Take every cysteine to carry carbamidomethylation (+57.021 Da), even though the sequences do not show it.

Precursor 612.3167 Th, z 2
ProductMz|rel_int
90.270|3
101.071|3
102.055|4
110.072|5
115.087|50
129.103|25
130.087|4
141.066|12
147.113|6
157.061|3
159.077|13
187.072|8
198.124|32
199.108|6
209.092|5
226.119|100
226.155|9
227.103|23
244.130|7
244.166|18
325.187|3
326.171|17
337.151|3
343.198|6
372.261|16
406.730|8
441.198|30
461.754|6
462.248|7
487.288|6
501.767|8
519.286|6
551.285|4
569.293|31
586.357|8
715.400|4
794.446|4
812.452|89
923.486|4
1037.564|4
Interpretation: GEPQPEVDKPK (prob. 0.99)
Formula: C53H86N14O19; Matched intensity: 57%; Backbone bonds with an ion: 8 of 10; Residues whose order the peaks leave open: G1-E2, P3-Q4
Matched peaks:
- 147.11: y1
- 244.17: y2
- 372.26: y3
- 487.29: y4
- 586.36: y5
- 715.40: y6
- 812.45: y7
- 406.73: y7++
- 1037.56: y9
- 519.29: y9++
- 187.07: b2
- 129.10: y1-H2O
- 130.09: y1-NH3
- 226.16: y2-H2O
- 794.45: y7-H2O
- 923.49: y8-NH3
- 461.75: y8-H2O++
- 462.25: y8-NH3++
- 159.08: a2
- 326.17: int(PEV)
- 343.20: int(VDK)
- 441.20: int(PEVD)
- 551.29: int(PQPEV)
- 569.29: int(PEVDK)
- 101.07: imm(Q)
- 102.06: imm(E)

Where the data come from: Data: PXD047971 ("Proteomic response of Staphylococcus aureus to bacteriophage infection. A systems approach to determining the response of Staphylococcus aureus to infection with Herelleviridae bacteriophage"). The sample was taken from Staphylococcus aureus. Sample details: strain: SA191REV (sequence type 239); material: cells; medium: LB. Digest: trypsin. Which instrument? Q Exactive HF.